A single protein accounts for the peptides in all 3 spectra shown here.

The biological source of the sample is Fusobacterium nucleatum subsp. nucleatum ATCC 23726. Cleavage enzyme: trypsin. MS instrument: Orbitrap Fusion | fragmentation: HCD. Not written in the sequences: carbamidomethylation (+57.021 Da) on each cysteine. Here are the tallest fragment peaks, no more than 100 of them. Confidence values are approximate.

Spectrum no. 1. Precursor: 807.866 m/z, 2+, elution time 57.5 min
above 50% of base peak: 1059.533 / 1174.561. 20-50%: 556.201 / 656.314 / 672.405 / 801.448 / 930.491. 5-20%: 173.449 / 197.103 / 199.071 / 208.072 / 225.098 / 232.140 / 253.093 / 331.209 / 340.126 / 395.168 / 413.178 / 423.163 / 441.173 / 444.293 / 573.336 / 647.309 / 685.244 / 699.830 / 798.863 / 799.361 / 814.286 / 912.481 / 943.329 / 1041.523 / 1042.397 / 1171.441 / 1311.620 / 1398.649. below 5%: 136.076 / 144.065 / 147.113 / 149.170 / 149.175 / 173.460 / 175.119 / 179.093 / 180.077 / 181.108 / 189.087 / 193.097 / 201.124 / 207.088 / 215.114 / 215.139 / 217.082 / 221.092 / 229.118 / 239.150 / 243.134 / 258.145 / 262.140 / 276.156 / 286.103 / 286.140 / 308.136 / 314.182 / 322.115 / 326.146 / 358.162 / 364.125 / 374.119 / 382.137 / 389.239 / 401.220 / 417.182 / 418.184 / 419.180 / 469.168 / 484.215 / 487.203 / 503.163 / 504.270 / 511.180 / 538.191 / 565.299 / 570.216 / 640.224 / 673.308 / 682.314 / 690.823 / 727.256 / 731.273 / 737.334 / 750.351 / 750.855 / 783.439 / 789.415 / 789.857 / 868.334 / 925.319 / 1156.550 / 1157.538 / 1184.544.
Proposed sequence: DTSHDEEEVEIVRG
Conf.: 0.99
Not ruled out: -
Peak labels:
  1174.56 y10
  1059.53 y9
  656.31 y11++
  930.49 y8
  801.45 y7
  556.20 b5
  672.41 y6
  225.10 int(SH)
  253.09 int(HD)
  444.29 y4
  573.34 y5
  699.83 y12++
  441.17 b4
  413.18 a4
  1311.62 y11
  340.13 int(SHD)
  1041.52 y9-H2O
  685.24 b6
  197.10 int(SH-CO)
  647.31 y11-H2O++
  423.16 b4-H2O
  199.07 b2-H2O
  331.21 y3
  232.14 y2
  943.33 b8
  814.29 b7
  799.36 precursor-NH3++
  1171.44 b10
  798.86 precursor-H2O++
  1398.65 y12
  912.48 y8-H2O
  1042.40 b9
  690.82 y12-H2O++
  217.08 b2
  189.09 a2
  750.86 y13++ 13C
  1156.55 y10-H2O
  1157.54 y10-NH3
  229.12 int(EV)
  314.18 y3-NH3
  286.10 b3-H2O
  215.11 y2-NH3
  538.19 b5-H2O
  783.44 y7-H2O
  469.17 int(SHDE)
  750.35 y13++
  364.13 int(HDE-H2O)
  322.12 int(SHD-H2O)
  201.12 int(EV-CO)
  207.09 int(SH-H2O)
  511.18 int(HDEE)
  503.16 int(DEEE)
  358.16 int(EEV)
  925.32 b8-H2O
  374.12 int(DEE)
  308.14 int(TSH-H2O)
  243.13 int(EI)
  326.15 int(TSH)
  215.14 int(EI-CO)
  382.14 int(HDE)
  487.20 int(EEEV)

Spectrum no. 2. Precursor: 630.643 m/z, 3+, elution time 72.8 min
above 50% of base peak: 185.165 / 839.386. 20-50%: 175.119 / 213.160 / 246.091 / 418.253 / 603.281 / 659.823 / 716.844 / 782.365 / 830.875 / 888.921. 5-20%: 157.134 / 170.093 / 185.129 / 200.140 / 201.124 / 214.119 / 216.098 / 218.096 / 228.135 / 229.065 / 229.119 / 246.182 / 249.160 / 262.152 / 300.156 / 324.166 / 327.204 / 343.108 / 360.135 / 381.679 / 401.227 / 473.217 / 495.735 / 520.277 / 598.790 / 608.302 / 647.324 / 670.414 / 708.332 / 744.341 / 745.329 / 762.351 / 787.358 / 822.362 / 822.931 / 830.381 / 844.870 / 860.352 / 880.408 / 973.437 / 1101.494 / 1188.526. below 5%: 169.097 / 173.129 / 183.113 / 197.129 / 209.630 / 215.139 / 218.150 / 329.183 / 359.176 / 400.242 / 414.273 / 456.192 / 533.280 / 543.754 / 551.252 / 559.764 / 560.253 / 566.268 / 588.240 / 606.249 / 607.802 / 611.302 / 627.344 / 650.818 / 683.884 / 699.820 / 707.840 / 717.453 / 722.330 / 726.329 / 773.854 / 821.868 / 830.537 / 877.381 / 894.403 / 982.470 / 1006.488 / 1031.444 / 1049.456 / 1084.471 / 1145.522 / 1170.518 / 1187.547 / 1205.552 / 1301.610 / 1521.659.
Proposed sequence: IVNMNLSQLDDNDSRR
Conf.: 0.99
Not ruled out: -
Peak labels:
  839.39 y14++
  185.17 a2
  716.84 y12++
  782.37 y13++
  246.09 int(NM)
  830.88 y14-NH3++
  888.92 y15++
  175.12 y1
  603.28 y10++
  213.16 b2
  418.25 y3
  659.82 y11++
  381.68 y6++
  647.32 y5
  360.14 int(NMN)
  1188.53 y10-NH3
  327.20 b3
  762.35 y6
  324.17 y5++
  860.35 y7-NH3
  973.44 y8-NH3
  473.22 int(NMNL)
  218.10 int(NM-CO)
  200.14 int(NL-CO)
  228.14 int(NL)
  708.33 y12-NH3++
  745.33 y6-NH3
  214.12 int(VN)
  201.12 int(LS)
  880.41 y15-NH3++
  744.34 y6-H2O
  229.12 int(LD)
  216.10 int(SQ)
  830.38 y14-H2O++
  401.23 y3-NH3
  495.74 y8++
  1101.49 y9-NH3
  551.25 y9-NH3++
  400.24 y3-H2O
  559.76 y9++
  1301.61 y11-NH3
  773.85 y13-NH3++
  877.38 y7
  183.11 int(LS-H2O)
  359.18 int(MNL)
  329.18 int(LSQ)
  1187.55 y10-H2O
  209.63 y3++
  1205.55 y10
  650.82 y11-H2O++
  707.84 y12-H2O++
  533.28 y4
  173.13 int(LS-CO)

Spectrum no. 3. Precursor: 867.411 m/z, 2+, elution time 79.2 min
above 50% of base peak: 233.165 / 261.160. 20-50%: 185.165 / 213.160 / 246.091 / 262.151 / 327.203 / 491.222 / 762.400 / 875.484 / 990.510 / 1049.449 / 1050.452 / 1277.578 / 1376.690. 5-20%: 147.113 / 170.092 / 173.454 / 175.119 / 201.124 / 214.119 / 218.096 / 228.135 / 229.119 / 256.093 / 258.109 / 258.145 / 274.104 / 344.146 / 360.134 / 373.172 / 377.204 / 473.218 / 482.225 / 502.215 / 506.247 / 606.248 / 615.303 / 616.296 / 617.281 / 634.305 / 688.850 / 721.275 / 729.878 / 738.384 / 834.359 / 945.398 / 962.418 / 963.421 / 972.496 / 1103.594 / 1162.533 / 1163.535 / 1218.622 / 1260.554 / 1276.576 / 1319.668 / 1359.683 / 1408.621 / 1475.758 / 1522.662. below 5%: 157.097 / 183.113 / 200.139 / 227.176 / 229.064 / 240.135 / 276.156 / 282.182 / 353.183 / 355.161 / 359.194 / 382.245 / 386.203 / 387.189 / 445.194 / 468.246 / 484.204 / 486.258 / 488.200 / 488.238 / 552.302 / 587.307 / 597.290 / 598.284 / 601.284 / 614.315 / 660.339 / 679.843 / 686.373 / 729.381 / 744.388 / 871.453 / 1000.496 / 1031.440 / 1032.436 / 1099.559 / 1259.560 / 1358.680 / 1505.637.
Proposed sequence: IVNMNLSQLDDNDSR
Conf.: 0.99
Not ruled out: -
Peak labels:
  262.15 y2
  185.17 a2
  1049.45 y9
  327.20 b3
  213.16 b2
  491.22 y4
  606.25 y5
  721.28 y6
  175.12 y1
  834.36 y7
  360.13 int(NMN)
  1276.58 y11
  1162.53 y10
  963.42 y8 13C
  945.40 y8-NH3
  962.42 y8
  473.22 int(NMNL)
  344.15 int(LDD)
  1260.55 y11-NH3 13C
  1259.56 y11-NH3
  1031.44 y9-H2O

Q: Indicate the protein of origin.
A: Cell division protein SepF (HMPREF0397_0089, D5RA54).

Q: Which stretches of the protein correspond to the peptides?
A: IVNMNLSQLDDNDSR (30-44), IVNMNLSQLDDNDSRR (30-45), DTSHDEEEVEIVRG (85-98).

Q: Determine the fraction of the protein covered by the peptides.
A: 30 of 98 residues covered (31%).